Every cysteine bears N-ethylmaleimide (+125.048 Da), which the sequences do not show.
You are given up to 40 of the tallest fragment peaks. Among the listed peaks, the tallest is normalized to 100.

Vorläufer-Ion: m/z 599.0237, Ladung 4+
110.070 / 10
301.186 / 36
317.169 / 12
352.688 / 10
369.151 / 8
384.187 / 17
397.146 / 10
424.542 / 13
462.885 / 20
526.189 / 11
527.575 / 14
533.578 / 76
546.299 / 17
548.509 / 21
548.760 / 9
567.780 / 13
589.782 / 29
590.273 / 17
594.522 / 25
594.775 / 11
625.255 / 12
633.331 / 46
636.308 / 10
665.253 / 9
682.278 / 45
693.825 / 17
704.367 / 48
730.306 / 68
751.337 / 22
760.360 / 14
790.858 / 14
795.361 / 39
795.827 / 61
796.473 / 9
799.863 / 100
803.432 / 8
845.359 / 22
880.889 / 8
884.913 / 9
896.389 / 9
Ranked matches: {"SDGHEVGLPDDHAEMVASNERK": 0.99}
Elemental formula: C97H153N31O38S | Calculated mass: 2392.0714 Da | Mass error: -2.4 ppm | Intensity explained: 84% | Backbone bonds with an ion: 15 of 21 | Neutral mass: 2392.066 Da | Order not shown by the fragments: S1-D2, G3-H4, A13-E14, N19-K22
Matched peaks:
  110.070 H immonium
  317.169 y(5)^2+
  352.688 y(6)^2+
  369.151 a(4)
  397.146 b(4)
  424.542 y(11)^3+
  462.885 y(12)^3+
  526.189 b(5)
  533.578 y(14)^3+
  546.299 y(4)
  548.509 y(20)^4+
  548.760 y(20)^4+ iso1
  567.780 y(10)^2+
  594.522 p-H2O^4+
  594.775 p-H2O^4+ iso1
  625.255 b(6)
  633.331 y(5)
  636.308 y(11)^2+
  665.253 internal-PDDHAE
  682.278 b(7)
  693.825 y(12)^2+
  704.367 y(6)
  730.306 b(14)^2+
  751.337 y(13)^2+
  790.858 y(14)-H2O^2+
  795.361 b(8)
  795.827 b(15)^2+
  799.863 y(14)^2+
  803.432 y(7)
  845.359 b(16)^2+
  884.913 y(16)^2+

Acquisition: Species listed for the study: Yarrowia lipolytica and Rhodotorula toruloides. Experimental condition: strain: IFO0880; material: cells; method: label-free data-dependent acquisition, Orbitrap Fusion Lumos. Protease: trypsin. Fragmentation = HCD.